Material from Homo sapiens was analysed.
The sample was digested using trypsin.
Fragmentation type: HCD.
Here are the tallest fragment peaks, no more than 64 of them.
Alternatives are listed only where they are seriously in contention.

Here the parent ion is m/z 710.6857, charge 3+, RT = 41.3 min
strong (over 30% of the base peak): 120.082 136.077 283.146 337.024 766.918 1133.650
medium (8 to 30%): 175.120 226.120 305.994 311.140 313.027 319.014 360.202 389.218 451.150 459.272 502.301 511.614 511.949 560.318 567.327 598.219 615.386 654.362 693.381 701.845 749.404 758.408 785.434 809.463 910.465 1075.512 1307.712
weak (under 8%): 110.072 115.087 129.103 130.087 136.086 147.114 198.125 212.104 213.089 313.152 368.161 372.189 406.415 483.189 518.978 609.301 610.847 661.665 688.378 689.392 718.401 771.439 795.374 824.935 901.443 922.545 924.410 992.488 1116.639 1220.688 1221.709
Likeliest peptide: FYGDDPQSSPNLGHIINQK
Probability correct: 99%
Not ruled out: none close
Modified residues: none
Molecular formula: C94H140N26O31
Theoretical neutral mass: 2129.0178 Da
Backbone bonds with an ion: 15 of 18
Source protein: Aldehyde dehydrogenase family 3 member B2 (ALDH3B2, P48448)
Residues: 190-208
Taxon: Homo sapiens
Neutral mass: 2129.035 Da
Fragment matches: 110.07 (immonium H) | 120.08 (immonium F) | 129.10 (y1-H2O) | 130.09 (y1-NH3) | 136.08 (immonium Y) | 147.11 (y1) | 198.13 (int(PQ-CO)) | 212.10 (int(PN)) | 213.09 (int(DP)) | 226.12 (int(PQ)) | 283.15 (a2) | 311.14 (b2) | 313.15 (int(PQS)) | 368.16 (b3) | 372.19 (y3-NH3) | 389.22 (y3) | 451.15 (int(YGDD)) | 483.19 (b4) | 502.30 (y4) | 567.33 (y10^2) | 598.22 (b5) | 610.85 (y11^2) | 615.39 (y5) | 654.36 (y12^2) | 661.67 (y18^3) | 718.40 (y13^2) | 758.41 (y14-NH3^2) | 766.92 (y14^2) | 809.46 (y7) | 901.44 (y17-H2O^2) | 910.47 (y17^2) | 922.55 (y8) | 1116.64 (y10-NH3) | 1133.65 (y10) | 1220.69 (y11) | 1307.71 (y12)